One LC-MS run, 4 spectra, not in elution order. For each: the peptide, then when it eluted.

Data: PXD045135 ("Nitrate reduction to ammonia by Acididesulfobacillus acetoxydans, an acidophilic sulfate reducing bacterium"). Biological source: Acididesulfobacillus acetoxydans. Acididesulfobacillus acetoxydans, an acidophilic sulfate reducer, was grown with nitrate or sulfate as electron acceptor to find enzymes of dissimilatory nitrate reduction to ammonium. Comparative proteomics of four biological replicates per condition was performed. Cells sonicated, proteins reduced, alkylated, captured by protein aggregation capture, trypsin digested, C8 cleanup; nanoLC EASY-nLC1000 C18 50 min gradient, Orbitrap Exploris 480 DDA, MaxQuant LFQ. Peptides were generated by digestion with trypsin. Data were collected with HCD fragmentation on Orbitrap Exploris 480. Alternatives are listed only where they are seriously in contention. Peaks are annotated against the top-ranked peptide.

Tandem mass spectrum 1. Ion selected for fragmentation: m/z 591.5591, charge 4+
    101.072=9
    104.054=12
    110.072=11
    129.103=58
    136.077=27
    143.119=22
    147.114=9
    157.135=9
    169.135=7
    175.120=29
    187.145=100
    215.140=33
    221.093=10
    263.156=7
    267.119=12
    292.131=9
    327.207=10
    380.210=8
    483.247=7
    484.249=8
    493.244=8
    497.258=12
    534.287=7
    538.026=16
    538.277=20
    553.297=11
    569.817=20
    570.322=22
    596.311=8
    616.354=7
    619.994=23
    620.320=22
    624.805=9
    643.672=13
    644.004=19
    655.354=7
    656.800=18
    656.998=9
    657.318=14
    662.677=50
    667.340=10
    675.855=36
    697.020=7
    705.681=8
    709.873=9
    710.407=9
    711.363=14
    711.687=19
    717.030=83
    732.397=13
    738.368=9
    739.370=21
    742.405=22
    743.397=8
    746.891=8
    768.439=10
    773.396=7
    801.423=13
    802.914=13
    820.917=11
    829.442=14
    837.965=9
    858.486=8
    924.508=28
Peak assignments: y(1)+ +R (175.120) | y(4)++ +HGR (263.156) | y(10)++ (569.817) | y(10)+++ (380.210) | y(12)++ +PD (675.855) | y(13)++ +L (732.397) | y(14)+++ +H (534.287) | y(15)++ +G (829.442) | y(15)+++ (553.297) | y(16)+++ +E (596.311) | y(17)+++ +A (619.994) | y(18)+++ +A (643.672) | y(19)+++ +G (662.677) | y(19)++++ (497.258) | y(20)+++ +Y (717.030) | y(20)++++ (538.026) | b(2)+ +TL (215.140) | y(12)-NH3++ (667.340) | y(15)-NH3++ (820.917) | b(16)-H2O++ (802.914) | a(2)+ (187.145) | int(YG) (221.093) | int(YGA) (292.131) | imm. H (110.072) | imm. Y (136.077) | y(20)++++ isotope (538.277) | y(10)++ isotope (570.322) | y(18)+++ isotope (644.004)
Assignment: TLYGAAEGHLPDAIRGSEHGRR
Probability correct: 99%
Could also be: none
Eluted at 19.5 min

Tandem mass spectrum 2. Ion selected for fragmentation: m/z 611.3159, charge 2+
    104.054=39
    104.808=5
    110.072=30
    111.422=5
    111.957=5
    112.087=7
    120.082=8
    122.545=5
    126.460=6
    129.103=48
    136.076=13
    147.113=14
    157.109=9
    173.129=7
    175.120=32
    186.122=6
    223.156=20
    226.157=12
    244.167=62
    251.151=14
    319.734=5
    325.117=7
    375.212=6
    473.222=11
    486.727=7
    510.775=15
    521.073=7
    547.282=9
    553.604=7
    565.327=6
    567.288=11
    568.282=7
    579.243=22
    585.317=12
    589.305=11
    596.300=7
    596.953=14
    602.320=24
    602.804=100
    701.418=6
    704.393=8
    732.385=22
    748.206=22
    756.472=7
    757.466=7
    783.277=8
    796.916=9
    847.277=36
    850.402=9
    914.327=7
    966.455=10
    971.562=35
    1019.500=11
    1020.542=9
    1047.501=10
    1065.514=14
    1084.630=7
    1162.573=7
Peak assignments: y(1)+ +R (175.120) | y(8)+ (966.455) | y(9)+ +V (1065.514) | b(5)+ (585.317) | b(6)+ +F (732.385) | b(9)+ +PSM (1047.501) | y(1)-H2O+ (157.109) | y(4)-NH3+ (473.222) | b(5)-NH3+ (568.282) | a(6)+ (704.393) | prec-H2O++ (602.320) | prec-NH3++ (602.804) | imm. M (104.054) | imm. R-NH3 (112.087) | imm. F (120.082)
Assignment: RVTNNFPSMR
Probability correct: 99%
Could also be: none
Eluted at 12.9 min

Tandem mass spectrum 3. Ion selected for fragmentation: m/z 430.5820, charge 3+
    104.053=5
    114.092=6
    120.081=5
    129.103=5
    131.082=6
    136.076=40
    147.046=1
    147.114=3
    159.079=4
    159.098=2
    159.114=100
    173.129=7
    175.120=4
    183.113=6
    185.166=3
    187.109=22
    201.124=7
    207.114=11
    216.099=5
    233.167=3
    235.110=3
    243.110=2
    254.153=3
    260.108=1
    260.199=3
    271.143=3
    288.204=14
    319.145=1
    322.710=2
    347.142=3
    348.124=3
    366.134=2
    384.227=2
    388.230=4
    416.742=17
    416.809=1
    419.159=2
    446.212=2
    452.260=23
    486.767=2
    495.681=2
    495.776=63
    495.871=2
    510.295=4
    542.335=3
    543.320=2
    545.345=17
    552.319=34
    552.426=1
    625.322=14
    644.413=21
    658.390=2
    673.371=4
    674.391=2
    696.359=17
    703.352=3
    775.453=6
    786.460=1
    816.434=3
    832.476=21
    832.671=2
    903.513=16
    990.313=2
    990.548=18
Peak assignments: y(1)+ +R (175.120) | y(2)+ +L (288.204) | y(4)+ +KE (545.345) | y(5)+ +V (644.413) | y(5)++ (322.710) | y(6)+ +M (775.453) | y(6)++ (388.230) | y(7)+ +G (832.476) | y(7)++ (416.742) | y(8)+ +A (903.513) | y(8)++ (452.260) | y(9)+ +S (990.548) | y(9)++ (495.776) | y(10)++ +I (552.319) | b(2)+ +SV (187.109) | y(9)-H2O++ (486.767) | a(2)+ (159.114) | int(IS-CO) (173.129) | int(IS-H2O) (183.113) | int(IS) (201.124) | int(SAG) (216.099) | int(AGM) (260.108) | int(SAGM) (347.142) | imm. M (104.053)
Assignment: SVISAGMVKELR
Probability correct: 99%
Could also be: none
Eluted at 21.2 min

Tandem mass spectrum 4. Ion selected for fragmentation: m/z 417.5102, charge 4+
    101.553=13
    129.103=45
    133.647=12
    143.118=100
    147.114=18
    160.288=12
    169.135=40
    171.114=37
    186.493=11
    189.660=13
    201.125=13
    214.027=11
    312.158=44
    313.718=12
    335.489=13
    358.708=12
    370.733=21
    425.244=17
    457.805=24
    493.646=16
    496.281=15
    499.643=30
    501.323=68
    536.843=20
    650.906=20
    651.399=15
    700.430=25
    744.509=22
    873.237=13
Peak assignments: y(1)+ +K (147.114) | y(6)+ (744.509) | y(8)++ +GI (457.805) | y(9)++ +S (501.323) | y(10)++ +A (536.843) | y(12)++ +DL (650.906) | y(13)++ +V (700.430) | y(14)+++ +P (499.643) | b(2)+ +AV (171.114) | y(1)-H2O+ (129.103) | a(2)+ (143.118) | int(PVD) (312.158) | int(PVDL) (425.244) | int(PVDLA) (496.281)
Assignment: AVPVDLASGIEKVKLK
Probability correct: 99%
Could also be: none
Eluted at 25.2 min